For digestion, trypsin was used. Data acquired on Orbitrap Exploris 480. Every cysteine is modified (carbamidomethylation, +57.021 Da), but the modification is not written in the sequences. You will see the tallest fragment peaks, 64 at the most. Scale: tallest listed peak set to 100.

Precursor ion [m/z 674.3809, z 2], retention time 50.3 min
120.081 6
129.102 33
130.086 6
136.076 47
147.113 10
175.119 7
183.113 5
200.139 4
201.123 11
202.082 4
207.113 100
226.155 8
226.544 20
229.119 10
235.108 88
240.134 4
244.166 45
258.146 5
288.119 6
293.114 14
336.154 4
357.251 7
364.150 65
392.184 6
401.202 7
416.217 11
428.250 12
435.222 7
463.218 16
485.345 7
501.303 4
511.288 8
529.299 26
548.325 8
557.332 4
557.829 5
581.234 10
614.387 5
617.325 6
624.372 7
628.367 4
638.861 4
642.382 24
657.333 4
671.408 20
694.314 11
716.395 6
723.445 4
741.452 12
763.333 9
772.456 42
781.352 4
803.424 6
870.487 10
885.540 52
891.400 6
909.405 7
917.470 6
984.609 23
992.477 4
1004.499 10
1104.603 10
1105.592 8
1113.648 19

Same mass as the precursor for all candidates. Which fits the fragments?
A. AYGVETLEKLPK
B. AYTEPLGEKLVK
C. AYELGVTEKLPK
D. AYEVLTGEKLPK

Pick D, AYEVLTGEKLPK. In terms of matched b and y ions, the counts are 10 for A, 6 for B, 12 for C and 16 for D.

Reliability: 0.99
Explained peaks:
| m/z | ion |
|---|---|
| 147.113 | y1 +K |
| 244.166 | y2 +P |
| 357.251 | y3 +L |
| 485.345 | y4 +K |
| 614.387 | y5 +E |
| 671.408 | y6 +G |
| 772.456 | y7 +T |
| 885.540 | y8 +L |
| 984.609 | y9 +V |
| 1113.648 | y10 +E |
| 557.332 | y10(2+) |
| 638.861 | y11(2+) +Y |
| 235.108 | b2 +AY |
| 364.150 | b3 +E |
| 463.218 | b4 +V |
| 1104.603 | b10 |
| 129.102 | y1-H2O |
| 130.086 | y1-NH3 |
| 226.155 | y2-H2O |
| 548.325 | y10-H2O(2+) |
| 207.113 | a2 |
| 336.154 | a3 |
| 435.222 | a4 |
| 201.123 | internal-EV-CO |
| 229.119 | internal-EV |
| 240.134 | internal-EK-H2O |
| 258.146 | internal-EK |
| 288.119 | internal-TGE |
| 293.114 | internal-YE |
| 392.184 | internal-YEV |
| 401.202 | internal-LTGE |
| 416.217 | internal-TGEK |
| 428.250 | internal-GEKL |
| 136.076 | Imm-Y |
| 557.829 | y10(2+)+i |